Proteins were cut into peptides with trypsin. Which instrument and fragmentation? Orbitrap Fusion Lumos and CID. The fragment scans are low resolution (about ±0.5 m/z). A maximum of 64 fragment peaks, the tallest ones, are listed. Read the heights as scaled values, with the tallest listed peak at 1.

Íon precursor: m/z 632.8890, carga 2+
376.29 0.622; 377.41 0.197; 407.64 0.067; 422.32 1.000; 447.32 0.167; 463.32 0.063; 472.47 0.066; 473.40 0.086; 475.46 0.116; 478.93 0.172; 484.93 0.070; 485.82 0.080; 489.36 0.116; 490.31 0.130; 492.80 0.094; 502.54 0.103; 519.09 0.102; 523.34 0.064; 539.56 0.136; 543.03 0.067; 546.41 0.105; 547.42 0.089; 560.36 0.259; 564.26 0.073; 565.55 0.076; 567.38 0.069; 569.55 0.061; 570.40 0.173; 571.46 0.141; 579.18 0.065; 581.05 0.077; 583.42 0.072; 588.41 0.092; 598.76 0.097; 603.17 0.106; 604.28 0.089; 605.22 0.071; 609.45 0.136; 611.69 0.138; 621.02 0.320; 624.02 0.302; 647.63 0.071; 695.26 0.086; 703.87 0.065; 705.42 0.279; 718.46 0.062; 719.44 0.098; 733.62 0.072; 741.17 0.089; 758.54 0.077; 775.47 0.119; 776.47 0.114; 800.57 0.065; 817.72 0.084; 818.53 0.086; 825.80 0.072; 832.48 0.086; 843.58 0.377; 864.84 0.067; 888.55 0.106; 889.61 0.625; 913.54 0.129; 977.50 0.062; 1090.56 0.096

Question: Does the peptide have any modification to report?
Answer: Yes, a TMT 6/10/11-plex tag on the N-terminus, oxidation on M1 and a TMT 6/10/11-plex tag on K7.

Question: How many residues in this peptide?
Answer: 7 residues in total.

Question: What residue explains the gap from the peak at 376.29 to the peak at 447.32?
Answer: The observed gap, 71.03, agrees with the residue mass of alanine (A), 71.04.

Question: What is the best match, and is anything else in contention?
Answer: {"(+229.16)-M(+15.99)LQTVAK(+229.16)": "near certain"}

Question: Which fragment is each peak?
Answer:
376.29 → y(1)
447.32 → y(2)
546.41 → y(3)
775.47 → y(5)
888.55 → y(6)
490.31 → b(2)
719.44 → b(4)
818.53 → b(5)
889.61 → b(6)
758.54 → y(5)-NH3
800.57 → b(5)-H2O
624.02 → precursor-H2O++
377.41 → y(1) isotope

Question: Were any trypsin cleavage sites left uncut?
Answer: Zero missed sites.

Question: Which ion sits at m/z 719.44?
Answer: m/z 719.44 is b(4): the first 4 residues (MLQT), charge 1+.